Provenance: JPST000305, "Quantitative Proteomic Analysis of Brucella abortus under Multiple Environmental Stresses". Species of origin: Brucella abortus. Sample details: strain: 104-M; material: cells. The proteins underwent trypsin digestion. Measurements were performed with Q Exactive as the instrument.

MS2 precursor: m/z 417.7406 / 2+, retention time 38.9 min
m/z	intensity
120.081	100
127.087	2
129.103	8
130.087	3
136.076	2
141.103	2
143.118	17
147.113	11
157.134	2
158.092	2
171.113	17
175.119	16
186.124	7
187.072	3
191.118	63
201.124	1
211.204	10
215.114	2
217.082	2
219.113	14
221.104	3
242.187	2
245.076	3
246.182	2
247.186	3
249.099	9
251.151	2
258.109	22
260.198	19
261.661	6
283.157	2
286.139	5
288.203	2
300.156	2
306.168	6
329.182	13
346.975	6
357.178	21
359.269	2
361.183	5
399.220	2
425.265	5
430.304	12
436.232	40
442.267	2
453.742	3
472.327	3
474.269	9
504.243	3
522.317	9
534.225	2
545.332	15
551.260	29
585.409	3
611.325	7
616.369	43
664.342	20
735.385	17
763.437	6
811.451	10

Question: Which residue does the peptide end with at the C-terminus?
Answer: K, lysine.

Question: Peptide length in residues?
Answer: The peptide is 8 residues long.

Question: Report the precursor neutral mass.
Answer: First m/z − 1.00728, then × 2: 833.467 Da.

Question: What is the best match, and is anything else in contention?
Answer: AFADAVIK (secure)

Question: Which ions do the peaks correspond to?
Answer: y1 (147.113), y2 (260.198), y3 (359.269), y4 (430.304), y5 (545.332), y6 (616.369), y7 (763.437), b2 (219.113), y1-H2O (129.103), y1-NH3 (130.087), y2-H2O (242.187), a2 (191.118), AV-CO internal (143.118), AV internal (171.113), AD internal (187.072), ADA internal (258.109), DAV internal (286.139), ADAV internal (357.178), immonium F (120.081)

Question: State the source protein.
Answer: Large ribosomal subunit protein uL1 (rplA, Q57CP5), residues 191 to 198.

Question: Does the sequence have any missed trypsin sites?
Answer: None present.

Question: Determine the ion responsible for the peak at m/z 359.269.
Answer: You are looking at y3 at m/z 359.269, which corresponds to the last 3 residues (VIK), charge 1+.

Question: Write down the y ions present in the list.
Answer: y1, y2, y3, y4, y5, y6 and y7.